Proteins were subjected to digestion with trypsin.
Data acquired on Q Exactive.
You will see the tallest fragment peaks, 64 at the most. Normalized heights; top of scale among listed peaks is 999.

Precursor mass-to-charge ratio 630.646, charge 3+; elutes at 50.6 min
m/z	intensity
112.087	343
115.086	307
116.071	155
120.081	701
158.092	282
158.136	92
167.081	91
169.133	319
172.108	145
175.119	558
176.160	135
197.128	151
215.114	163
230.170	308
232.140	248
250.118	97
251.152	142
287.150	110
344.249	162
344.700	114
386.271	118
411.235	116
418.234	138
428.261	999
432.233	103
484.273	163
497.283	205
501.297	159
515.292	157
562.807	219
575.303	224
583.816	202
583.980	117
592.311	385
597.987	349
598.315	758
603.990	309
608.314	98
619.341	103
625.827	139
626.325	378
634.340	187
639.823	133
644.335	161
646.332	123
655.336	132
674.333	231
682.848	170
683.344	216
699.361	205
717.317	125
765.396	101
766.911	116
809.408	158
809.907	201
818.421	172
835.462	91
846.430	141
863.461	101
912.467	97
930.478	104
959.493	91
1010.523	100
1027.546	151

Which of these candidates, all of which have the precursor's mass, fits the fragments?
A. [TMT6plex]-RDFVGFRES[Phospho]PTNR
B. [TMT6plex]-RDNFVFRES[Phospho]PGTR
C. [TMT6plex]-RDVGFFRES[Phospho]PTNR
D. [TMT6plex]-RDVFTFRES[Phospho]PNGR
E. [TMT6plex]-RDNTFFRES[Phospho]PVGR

The answer is [TMT6plex]-RDNTFFRES[Phospho]PVGR, option E. Matched ions (b and y): 4 for A, 4 for B, 4 for C, 5 for D and 10 for E.

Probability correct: 0.99
Assigned peaks: 112.09 -> immonium R-NH3, 120.08 -> immonium F, 158.09 -> y1-NH3, 169.13 -> int(PV-CO), 175.12 -> y1, 197.13 -> int(PV), 215.11 -> y2-NH3, 230.17 -> tag ion, 232.14 -> y2, 251.15 -> b2 2+, 386.27 -> b1, 411.24 -> y4-NH3, 428.26 -> y4, 432.23 -> b5 2+, 484.27 -> b2-NH3, 497.28 -> y5-H3PO4, 501.30 -> b2, 575.30 -> b7-NH3 2+, 583.82 -> b7 2+, 597.99 -> precursor-H3PO4 3+, 598.32 -> b3-NH3, 626.33 -> y6-H3PO4, 639.82 -> b8-NH3 2+, 646.33 -> y11-H3PO4 2+, 682.85 -> b9-H3PO4 2+, 683.34 -> b9-H3PO4 2+ M+1, 699.36 -> b4-NH3, 835.46 -> a5, 846.43 -> b5-NH3, 863.46 -> b5, 1010.52 -> b6